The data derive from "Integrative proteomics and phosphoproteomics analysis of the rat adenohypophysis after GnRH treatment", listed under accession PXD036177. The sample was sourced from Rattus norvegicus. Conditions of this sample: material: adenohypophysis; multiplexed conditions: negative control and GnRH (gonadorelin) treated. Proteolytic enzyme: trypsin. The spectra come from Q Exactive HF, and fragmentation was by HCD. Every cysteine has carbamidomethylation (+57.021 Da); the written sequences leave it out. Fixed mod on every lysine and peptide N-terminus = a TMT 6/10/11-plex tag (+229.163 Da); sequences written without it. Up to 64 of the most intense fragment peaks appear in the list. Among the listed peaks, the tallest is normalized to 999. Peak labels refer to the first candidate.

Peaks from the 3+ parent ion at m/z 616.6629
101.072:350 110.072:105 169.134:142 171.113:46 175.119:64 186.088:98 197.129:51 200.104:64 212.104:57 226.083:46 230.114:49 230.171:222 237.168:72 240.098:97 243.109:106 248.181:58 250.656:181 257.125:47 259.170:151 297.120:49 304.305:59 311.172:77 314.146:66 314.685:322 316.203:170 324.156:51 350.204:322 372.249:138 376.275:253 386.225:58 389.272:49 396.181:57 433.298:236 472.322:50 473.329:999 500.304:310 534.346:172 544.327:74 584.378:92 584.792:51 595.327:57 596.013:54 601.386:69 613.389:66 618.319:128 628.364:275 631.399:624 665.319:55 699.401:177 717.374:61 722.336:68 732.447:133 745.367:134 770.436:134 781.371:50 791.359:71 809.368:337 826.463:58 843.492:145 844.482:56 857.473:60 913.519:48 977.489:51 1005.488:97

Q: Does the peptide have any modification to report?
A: Yes, it bears oxidation on M4.

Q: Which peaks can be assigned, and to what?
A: 473.329 (y2); 101.072 (immonium Q); 809.368 (b6); 376.275 (y1); 230.171 (cleaved tag); 843.492 (y5); 745.367 (b6-64); 1005.488 (b8); 311.172 (int PVN); 237.168 (y2^2); 791.359 (b6-18); 601.386 (y3); 722.336 (b5); 826.463 (y5-17); 595.327 (p-64^3); 665.319 (b4); 977.489 (a8); 781.371 (a6)

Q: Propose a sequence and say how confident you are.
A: NSSM(ox)GSPVNQQPK
P(correct): 99%
Likely also present: AAQQAASSSGQGQQAQTPTGK [z=4] - 433.298 (y2); 500.304 (b3); 534.346 (y3); 628.364 (b4); 631.399 (y4); 699.401 (b5); 732.447 (y5); 770.436 (b6); 857.473 (b7)